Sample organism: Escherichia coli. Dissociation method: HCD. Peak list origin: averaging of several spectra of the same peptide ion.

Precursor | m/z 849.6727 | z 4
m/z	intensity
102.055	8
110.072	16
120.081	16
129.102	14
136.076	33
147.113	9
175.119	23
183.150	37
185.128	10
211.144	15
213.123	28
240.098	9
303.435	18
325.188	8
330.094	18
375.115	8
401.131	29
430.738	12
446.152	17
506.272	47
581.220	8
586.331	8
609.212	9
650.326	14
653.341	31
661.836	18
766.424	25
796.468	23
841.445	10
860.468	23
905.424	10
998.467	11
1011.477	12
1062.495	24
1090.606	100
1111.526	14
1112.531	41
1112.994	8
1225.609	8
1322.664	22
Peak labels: [(175.119, "y1"), (650.326, "y5"), (860.468, "y7"), (430.738, "y7²⁺"), (1062.495, "b17²⁺"), (586.331, "y5-CH4SO"), (796.468, "y7-CH4SO"), (102.055, "imm. E"), (110.072, "imm. H")]
First choice: LEVNHDHLLEELDHNWEVLAEPIQTVM(+15.99)R - 0.60